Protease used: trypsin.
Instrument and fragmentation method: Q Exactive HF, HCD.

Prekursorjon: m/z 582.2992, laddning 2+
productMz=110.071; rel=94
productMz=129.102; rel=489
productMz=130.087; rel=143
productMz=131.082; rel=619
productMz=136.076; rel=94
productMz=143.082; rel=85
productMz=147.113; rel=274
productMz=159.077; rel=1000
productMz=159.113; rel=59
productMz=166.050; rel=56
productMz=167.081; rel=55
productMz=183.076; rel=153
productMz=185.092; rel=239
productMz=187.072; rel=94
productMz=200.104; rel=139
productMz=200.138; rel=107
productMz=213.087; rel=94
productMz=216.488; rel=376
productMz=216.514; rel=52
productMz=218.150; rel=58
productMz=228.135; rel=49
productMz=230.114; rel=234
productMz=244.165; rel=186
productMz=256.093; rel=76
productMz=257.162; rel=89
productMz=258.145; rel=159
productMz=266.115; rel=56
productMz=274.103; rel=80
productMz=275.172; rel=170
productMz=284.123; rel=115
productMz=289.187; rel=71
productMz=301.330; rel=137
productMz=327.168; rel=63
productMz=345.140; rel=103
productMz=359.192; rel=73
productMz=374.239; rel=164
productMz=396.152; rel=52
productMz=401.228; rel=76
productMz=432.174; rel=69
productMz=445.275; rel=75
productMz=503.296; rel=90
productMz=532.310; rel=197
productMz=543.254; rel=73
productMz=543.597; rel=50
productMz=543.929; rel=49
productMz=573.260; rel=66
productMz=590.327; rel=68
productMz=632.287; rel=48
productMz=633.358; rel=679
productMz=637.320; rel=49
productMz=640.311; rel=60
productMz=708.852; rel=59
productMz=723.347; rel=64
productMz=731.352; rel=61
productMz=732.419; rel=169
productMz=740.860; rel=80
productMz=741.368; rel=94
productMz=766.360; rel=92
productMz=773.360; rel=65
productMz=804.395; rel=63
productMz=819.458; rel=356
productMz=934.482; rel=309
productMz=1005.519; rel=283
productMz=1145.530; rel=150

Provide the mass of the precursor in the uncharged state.
1162.584 Da, found by subtracting 1.00728 from the m/z and multiplying the difference by 2.

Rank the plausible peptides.
#1 SAADSVTSAVQK - 0.99

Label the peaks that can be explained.
- y1, 147.113
- y2, 275.172
- y3, 374.239
- y4, 445.275
- y5, 532.310
- y6, 633.358
- y7, 732.419
- y8, 819.458
- y9, 934.482
- y10, 1005.519
- b2, 159.077
- b3, 230.114
- b4, 345.140
- b5, 432.174
- b7, 632.287
- y1-H2O, 129.102
- y1-NH3, 130.087
- y2-H2O, 257.162
- y2-NH3, 258.145
- y8-H2O²⁺, 401.228
- a2, 131.082
- int. AA, 143.082
- int. AD, 187.072
- int. VQ-CO, 200.138
- int. VQ, 228.135
- int. ADS-H2O, 256.093
- int. ADS, 274.103
- int. VTSA, 359.192